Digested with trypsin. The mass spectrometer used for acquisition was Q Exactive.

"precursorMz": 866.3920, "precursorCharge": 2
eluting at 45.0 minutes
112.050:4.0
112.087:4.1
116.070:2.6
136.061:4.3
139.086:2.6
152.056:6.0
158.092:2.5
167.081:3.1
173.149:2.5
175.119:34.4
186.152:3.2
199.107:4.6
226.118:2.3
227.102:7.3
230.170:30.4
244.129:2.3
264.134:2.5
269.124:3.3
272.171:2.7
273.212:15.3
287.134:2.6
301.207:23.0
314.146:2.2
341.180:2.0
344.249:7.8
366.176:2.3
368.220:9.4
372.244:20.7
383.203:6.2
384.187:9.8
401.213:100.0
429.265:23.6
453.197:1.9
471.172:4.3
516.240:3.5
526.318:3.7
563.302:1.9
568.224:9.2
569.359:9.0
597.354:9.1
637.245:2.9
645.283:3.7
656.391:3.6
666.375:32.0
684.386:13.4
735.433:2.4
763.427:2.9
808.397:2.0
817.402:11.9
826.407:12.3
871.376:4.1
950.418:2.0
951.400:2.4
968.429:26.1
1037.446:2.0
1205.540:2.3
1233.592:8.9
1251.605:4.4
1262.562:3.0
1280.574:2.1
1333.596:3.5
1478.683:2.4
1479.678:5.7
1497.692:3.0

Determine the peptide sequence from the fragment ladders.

Converting the precursor at m/z 866.3920 (2+) to neutral mass gives 1730.769 Da.

Stepping through the y ions from the C-terminus, beginning from water plus a proton (19.018):
y1 175.119: +156.101 = R
y3 401.213: +226.094 = a gap, perhaps E + P
y4 516.240: +115.027 = D
y5 645.283: +129.043 = E
y7 871.376: +226.093 = a gap, perhaps E + P
y8 968.429: +97.053 = P
From the final y ion to the whole peptide (MH+): 763.35 = an unassigned stretch

b ladder from the N-terminus, baseline proton = 1.007:
b1 301.207: +300.200 = A with the terminal +229.16
b2 372.244: +71.037 = A
b3 429.265: +57.021 = G
b4 526.318: +97.053 = P
b5 597.354: +71.036 = A

b 597.354 plus y 968.429 differs from the neutral mass plus two protons by 167.00 = S(+79.97)

Putting the steps together: (+229.16)-AAGPAS(+79.97)P[226.093]ED[226.094]R. This is not a full sequence.

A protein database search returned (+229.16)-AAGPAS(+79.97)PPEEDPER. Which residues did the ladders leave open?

PE weighs 226.095, for the gap of 226.093.
PE weighs 226.095, for the gap of 226.094.
Peptide mass: 1730.772 Da (calculated).

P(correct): 99%
Fragment ions:
401.21,y3
175.12,y1
666.38,b6-H3PO4
230.17,intact tag
968.43,y8
429.27,b3
301.21,b1
372.24,b2
273.21,a1
817.40,precursor-H3PO4++
384.19,y3-NH3
568.22,internal PPEED
597.35,b5
569.36,a5
1233.59,b11-H3PO4
344.25,a2
227.10,internal PE
383.20,y3-H2O
199.11,internal PE-CO
471.17,internal PEED
871.38,y7
112.09,imm. R-NH3
645.28,y5
526.32,b4
1333.60,y13-H3PO4
516.24,y4
1262.56,y12-H3PO4
763.43,b7-H3PO4
287.13,y2-NH3
158.09,y1-NH3
951.40,y8-NH3
226.12,internal AGP
1205.54,y11-H3PO4
950.42,y8-H2O
1037.45,y9-H3PO4
453.20,internal PPEE